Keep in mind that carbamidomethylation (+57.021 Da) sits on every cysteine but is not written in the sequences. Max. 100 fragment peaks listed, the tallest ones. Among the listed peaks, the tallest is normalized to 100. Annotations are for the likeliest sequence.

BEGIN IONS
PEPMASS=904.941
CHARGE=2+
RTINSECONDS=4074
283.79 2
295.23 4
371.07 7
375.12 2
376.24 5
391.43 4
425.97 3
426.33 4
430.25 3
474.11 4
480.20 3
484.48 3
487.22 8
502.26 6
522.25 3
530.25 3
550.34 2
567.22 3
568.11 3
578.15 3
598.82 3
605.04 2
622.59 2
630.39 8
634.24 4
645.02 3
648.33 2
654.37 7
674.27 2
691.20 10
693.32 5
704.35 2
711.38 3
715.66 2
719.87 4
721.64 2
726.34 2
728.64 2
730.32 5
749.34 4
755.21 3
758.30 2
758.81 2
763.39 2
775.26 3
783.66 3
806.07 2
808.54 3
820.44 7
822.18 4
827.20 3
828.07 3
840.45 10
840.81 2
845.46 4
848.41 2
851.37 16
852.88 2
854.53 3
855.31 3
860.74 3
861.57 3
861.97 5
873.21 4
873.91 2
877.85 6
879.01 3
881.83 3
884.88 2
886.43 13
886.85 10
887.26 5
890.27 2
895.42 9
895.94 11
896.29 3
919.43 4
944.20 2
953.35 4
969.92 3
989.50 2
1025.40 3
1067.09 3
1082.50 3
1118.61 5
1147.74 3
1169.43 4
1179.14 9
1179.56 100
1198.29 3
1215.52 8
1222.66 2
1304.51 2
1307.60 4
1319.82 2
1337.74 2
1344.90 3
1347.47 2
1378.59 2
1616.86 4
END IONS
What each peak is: y3 at 376.24; y4-H2O at 487.22; b5 at 502.26; b6 at 630.39; y5 at 634.24; y6-NH3 at 674.27; y6 at 691.20; y7 at 820.44; precursor-H2O^2+ at 895.94; y8 at 919.43; b9 at 989.50; y9 at 1082.50; b10 at 1118.61; y10 at 1179.56; y11 at 1307.60; b15-H2O at 1616.86
Best match: IGLSMKPYVEGEENSR
P(correct): 0.99
Elemental formula: C77H125N21O27S | Theoretical neutral mass: 1807.8774 Da | Bonds covered: 8 of 15 | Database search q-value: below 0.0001 | Measured neutral mass: 1807.867 Da | Stretches of unproven order: I1-M5, N14-R16

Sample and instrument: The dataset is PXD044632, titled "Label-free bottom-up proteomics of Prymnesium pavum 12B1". Sample species: Prymnesium parvum. Recorded for this sample: strain: 12B1; material: lyophilized cell pellet; extract: tryptic peptides (urea/SDS lysate). The proteins had been digested by trypsin. Mass spectrometer: Orbitrap Fusion. Fragmentation method: CID. Fragment tolerance: 0.5 m/z.